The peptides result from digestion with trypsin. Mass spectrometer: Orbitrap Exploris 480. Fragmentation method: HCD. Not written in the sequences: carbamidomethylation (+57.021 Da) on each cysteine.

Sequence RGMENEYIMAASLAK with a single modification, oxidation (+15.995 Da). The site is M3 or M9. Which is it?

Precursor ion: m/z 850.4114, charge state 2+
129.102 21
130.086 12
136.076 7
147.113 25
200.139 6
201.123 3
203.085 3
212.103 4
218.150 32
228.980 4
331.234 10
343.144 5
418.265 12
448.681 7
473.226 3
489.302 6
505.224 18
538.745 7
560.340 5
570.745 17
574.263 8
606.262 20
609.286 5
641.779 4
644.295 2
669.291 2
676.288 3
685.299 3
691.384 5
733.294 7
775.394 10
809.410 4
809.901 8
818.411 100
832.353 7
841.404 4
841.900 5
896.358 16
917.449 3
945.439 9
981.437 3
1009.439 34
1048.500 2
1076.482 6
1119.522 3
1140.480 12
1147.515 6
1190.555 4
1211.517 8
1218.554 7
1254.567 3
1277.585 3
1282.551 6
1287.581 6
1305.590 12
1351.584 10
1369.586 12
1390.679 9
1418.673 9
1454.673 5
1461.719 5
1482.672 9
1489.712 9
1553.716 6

b8++ at 505.224, b7 at 896.358 and b8 at 1009.439 can be matched with the modification on M3, but not with it on M9. The modification sits at M3, so the peptide is RGM(ox)ENEYIMAASLAK.

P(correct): 0.99
Assigned peaks: 129.102 (y1-H2O) | 130.086 (y1-NH3) | 136.076 (imm(Y)) | 147.113 (y1) | 200.139 (y2-H2O) | 201.123 (y2-NH3) | 203.085 (int(MA)) | 218.150 (y2) | 331.234 (y3) | 418.265 (y4) | 448.681 (b7++) | 489.302 (y5) | 505.224 (b8++) | 560.340 (y6) | 570.745 (b9++) | 606.262 (b10++) | 641.779 (b11++) | 669.291 (b6-CH4SO) | 676.288 (b12-H2O++) | 685.299 (b12++) | 691.384 (y7) | 733.294 (b6) | 818.411 (precursor-CH4SO++) | 832.353 (b7-CH4SO) | 841.404 (precursor-H2O++) | 841.900 (precursor-NH3++) | 896.358 (b7) | 945.439 (b8-CH4SO) | 1009.439 (b8) | 1076.482 (b9-CH4SO) | 1140.480 (b9) | 1147.515 (b10-CH4SO) | 1211.517 (b10) | 1218.554 (b11-CH4SO) | 1254.567 (a11) | 1282.551 (b11) | 1305.590 (b12-CH4SO) | 1351.584 (b12-H2O) | 1369.586 (b12) | 1418.673 (b13-CH4SO) | 1454.673 (a13) | 1482.672 (b13) | 1489.712 (b14-CH4SO) | 1553.716 (b14)